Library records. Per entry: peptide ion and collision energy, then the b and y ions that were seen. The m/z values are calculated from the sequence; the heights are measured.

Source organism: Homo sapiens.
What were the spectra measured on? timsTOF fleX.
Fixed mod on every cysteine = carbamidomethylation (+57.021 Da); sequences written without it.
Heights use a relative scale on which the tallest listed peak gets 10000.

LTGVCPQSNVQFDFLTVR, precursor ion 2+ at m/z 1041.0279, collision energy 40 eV
375.235 4080 = y3+; 488.319 5396 = y4+; 531.260 7896 = b5+; 628.312 7368 = b6+; 635.388 7368 = y5+;
750.414 5396 = y6+; 756.371 10000 = b7+; 897.483 7104 = y7+; 957.446 2368 = b9+; 1025.542 3157 = y8+;
1056.514 8555 = b10+; 1124.610 5396 = y9+; 1184.573 4080 = b11+; 1331.641 1316 = b12+; 1550.796 3157 = y13+

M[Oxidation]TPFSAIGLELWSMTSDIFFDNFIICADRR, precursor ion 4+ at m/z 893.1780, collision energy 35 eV
493.212 2184 = b4+; 651.281 3794 = b6+; 764.365 6553 = b7+; 787.383 6094 = y12++; 790.399 6094 = y6+;
995.478 10000 = y16++; 1060.998 5747 = y17++; 1063.513 1149 = b10+; 1104.514 6782 = y18++; 1197.554 8159 = y19++;
1318.617 5864 = y21++; 1403.670 5747 = y23++

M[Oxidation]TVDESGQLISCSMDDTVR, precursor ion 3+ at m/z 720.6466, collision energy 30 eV
492.200 10000 = y8++; 535.716 5483 = y9++; 592.228 4033 = b5+; 592.258 4194 = y10++; 679.260 5083 = b6+;
736.282 1854 = b7+; 736.329 4839 = y6+; 823.361 2983 = y7+; 864.340 6128 = b8+; 977.424 726 = b9+;
983.392 5322 = y8+; 1070.424 9678 = y9+; 1183.508 4275 = y10+; 1296.592 3467 = y11+

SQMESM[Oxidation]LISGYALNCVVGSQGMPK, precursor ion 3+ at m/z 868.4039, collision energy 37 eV
375.206 4116 = y3+; 645.321 10000 = y12++; 704.340 1765 = y7+; 710.248 9703 = b6+; 803.408 7348 = y8+;
823.332 1617 = b7+; 890.940 6029 = y17++; 1023.449 6323 = b9+; 1062.507 8381 = y10+; 1080.470 6029 = b10+;
1243.533 6761 = b11+; 1289.634 2794 = y12+

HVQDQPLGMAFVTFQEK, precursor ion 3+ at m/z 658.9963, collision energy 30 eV
276.145 7720 = y4++; 438.222 10000 = b8++; 480.220 5000 = b4+; 551.282 9893 = y4+; 608.279 7607 = b5+;
652.330 6631 = y5+; 751.398 2283 = y6+; 875.437 5000 = b8+; 898.467 6631 = y7+; 1077.515 2500 = b10+;
1224.583 2717 = b11+

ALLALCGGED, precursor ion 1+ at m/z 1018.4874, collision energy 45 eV
298.213 971 = b3+; 369.250 2734 = b4+; 377.130 1475 = y4+; 482.334 1367 = b5+; 537.161 6367 = y5+;
642.364 10000 = b6+; 650.245 4568 = y6+; 699.386 1295 = b7+; 721.282 5107 = y7+; 756.407 2230 = b8+;
834.366 2338 = y8+; 885.450 6440 = b9+; 947.450 792 = y9+

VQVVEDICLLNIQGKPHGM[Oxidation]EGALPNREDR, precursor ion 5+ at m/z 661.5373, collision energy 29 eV
327.203 10000 = b3+; 514.268 9663 = y9++; 670.341 4045 = b6+; 783.425 4382 = b7+; 786.385 4382 = y6+;
797.873 7642 = y14++; 943.455 2135 = b8+; 954.461 7754 = y17++; 1056.539 6631 = b9+

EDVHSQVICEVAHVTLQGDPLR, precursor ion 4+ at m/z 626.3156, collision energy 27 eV
385.256 3191 = y3+; 481.204 2554 = b4+; 500.283 4114 = y4+; 557.304 3689 = y5+; 568.236 7305 = b5+;
568.315 7661 = y10++; 599.264 2269 = b10++; 648.798 4114 = b11++; 653.367 6948 = y12++; 685.363 3618 = y6+;
696.295 2198 = b6+; 717.889 5176 = y13++; 795.363 709 = b7+; 797.904 10000 = y14++; 798.447 4255 = y7+;
802.380 1702 = b14++; 852.904 3333 = b15++; 854.446 4963 = y15++; 899.495 3120 = y8+; 908.447 4185 = b8+;
909.446 6172 = b16++; 998.563 1631 = y9+; 1135.622 1489 = y10+; 1367.626 3689 = b12+

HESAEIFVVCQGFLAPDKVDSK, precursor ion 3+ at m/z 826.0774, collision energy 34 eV
394.711 4099 = y7++; 430.230 8398 = y8++; 457.224 6401 = b8++; 554.221 6899 = b5+; 576.335 6401 = y5+;
588.817 7500 = y11++; 652.846 6602 = y12++; 667.305 2700 = b6+; 679.314 5601 = b12++; 782.395 7100 = y14++;
788.415 5200 = y7+; 809.390 4500 = b14++; 814.373 5801 = b7+; 844.909 10000 = b15++; 859.452 5698 = y8+;
913.441 3999 = b8+; 972.536 5698 = y9+; 1012.510 5098 = b9+; 1064.530 2000 = b19++; 1105.562 4800 = y20++;
1122.044 5898 = b20++; 1170.083 2600 = y21++; 1688.810 5898 = b15+

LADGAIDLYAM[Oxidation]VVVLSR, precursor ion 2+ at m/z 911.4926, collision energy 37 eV
357.177 10000 = b4+; 375.235 5674 = y3+; 428.214 4866 = b5+; 541.298 8784 = b6+; 573.372 8921 = y5+;
769.409 4460 = b8+; 890.513 4055 = y8+; 932.472 6353 = b9+; 1166.660 1216 = y10+; 1281.687 6484 = y11+

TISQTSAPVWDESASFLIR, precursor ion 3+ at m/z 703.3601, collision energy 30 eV
430.230 7158 = b4+; 531.277 6211 = b5+; 612.306 6421 = y10++; 618.309 6001 = b6+; 635.388 10000 = y5+;
689.346 3894 = b7+; 706.425 3894 = y6+; 710.367 6528 = y12++; 793.457 3999 = y7+; 885.468 3999 = b9+;
922.499 5264 = y8+; 1037.526 5474 = y9+; 1071.547 4946 = b10+; 1223.605 4211 = y10+

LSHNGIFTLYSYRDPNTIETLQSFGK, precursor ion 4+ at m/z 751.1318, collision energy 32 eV
338.182 3635 = b3+; 340.192 8018 = y6++; 351.203 5371 = y3+; 438.235 4958 = y4+; 455.237 4875 = y8++;
509.247 5205 = b5+; 511.779 3718 = y9++; 566.293 9502 = y5+; 573.801 744 = b10++; 617.317 5869 = b11++;
622.331 2810 = b6+; 679.377 10000 = y6+; 769.399 5122 = b7+; 776.899 5952 = b13++; 780.425 5122 = y7+;
834.412 4629 = b14++; 870.447 2148 = b8+; 882.939 4792 = b15++; 884.947 7935 = y15++; 909.468 9502 = y8+;
928.463 6777 = y16++; 939.960 3718 = b16++; 983.531 4463 = b9+; 990.484 4546 = b17++; 1009.995 3718 = y17++;
1022.552 3306 = y9+; 1047.026 3801 = b18++; 1066.537 2976 = y18++; 1111.547 2067 = b19++; 1117.060 2810 = y19++;
1233.626 4297 = b11+

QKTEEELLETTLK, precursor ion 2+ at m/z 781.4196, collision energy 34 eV
358.208 5576 = b3+; 591.335 2500 = y5+; 704.419 6152 = y6+; 817.503 8462 = y7+; 946.546 8076 = y8+;
1201.595 5000 = b10+; 1204.631 8462 = y10+; 1305.678 10000 = y11+